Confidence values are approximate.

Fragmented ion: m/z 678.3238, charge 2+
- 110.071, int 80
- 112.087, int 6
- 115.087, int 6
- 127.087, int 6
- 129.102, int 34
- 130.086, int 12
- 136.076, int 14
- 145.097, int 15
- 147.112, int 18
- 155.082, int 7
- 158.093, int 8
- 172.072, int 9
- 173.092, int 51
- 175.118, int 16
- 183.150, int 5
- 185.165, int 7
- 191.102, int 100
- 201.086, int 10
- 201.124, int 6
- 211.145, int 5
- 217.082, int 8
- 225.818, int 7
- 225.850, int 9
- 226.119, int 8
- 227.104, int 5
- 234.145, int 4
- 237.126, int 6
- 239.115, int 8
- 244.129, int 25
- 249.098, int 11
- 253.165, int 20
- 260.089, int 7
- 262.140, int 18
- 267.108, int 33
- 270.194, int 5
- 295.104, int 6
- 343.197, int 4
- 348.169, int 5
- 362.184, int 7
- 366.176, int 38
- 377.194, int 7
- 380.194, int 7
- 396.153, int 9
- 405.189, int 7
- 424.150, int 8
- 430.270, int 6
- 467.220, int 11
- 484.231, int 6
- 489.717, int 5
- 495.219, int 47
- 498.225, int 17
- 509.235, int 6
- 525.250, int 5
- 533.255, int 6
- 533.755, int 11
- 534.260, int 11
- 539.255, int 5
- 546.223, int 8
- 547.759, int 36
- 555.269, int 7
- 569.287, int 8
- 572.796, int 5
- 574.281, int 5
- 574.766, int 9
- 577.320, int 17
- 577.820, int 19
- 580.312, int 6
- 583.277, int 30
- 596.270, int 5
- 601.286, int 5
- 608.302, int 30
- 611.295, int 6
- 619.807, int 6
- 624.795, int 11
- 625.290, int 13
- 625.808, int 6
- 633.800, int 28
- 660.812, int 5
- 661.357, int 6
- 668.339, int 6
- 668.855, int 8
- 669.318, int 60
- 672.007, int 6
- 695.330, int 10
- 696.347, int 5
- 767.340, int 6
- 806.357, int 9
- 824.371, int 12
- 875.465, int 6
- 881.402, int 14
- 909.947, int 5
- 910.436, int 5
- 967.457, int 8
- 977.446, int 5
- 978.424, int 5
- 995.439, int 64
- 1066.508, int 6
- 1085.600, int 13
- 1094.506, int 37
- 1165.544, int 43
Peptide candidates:
1. VEHEISEGNVATA, confident
Modifications: none
Monoisotopic mass: 1354.6365 Da
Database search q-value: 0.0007
Termini: one end was not made by the enzyme
Order taken from the database: V1-H3
Labelled peaks: 191.102 y2, 262.140 y3, 366.176 b3, 495.219 b4, 608.302 b5, 695.330 b6, 348.169 b6++, 824.371 b7, 881.402 b8, 995.439 b9, 498.225 b9++, 1094.506 b10, 547.759 b10++, 1165.544 b11, 583.277 b11++, 633.800 b12++, 173.092 y2-H2O, 244.129 y3-H2O, 343.197 y4-H2O, 555.269 y11-H2O++, 806.357 b7-H2O, 978.424 b9-NH3, 489.717 b9-NH3++, 574.766 b11-NH3++, 624.795 b12-H2O++, 625.290 b12-NH3++, 201.124 a2, 467.220 a4, 1066.508 a10, 669.318 precursor-H2O++, 172.072 internal-GN, 217.082 internal-SE, 239.115 internal-EH-CO, 249.098 internal-EH-H2O, 267.108 internal-EH, 362.184 internal-HEI-H2O, 380.194 internal-HEI, 396.153 internal-EHE, 509.235 internal-EHEI, 110.071 imm. H

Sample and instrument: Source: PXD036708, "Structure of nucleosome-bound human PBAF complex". Biological source: Homo sapiens. Recorded for this sample: strain: Expi293F; material: purified recombinant PBAF complex bound to acetylated nucleosome; treatment: DSS cross-linking with ADP-BeF3. For digestion, trypsin was used. The peptide ions were fragmented by HCD; the mass spectrometer was Q Exactive.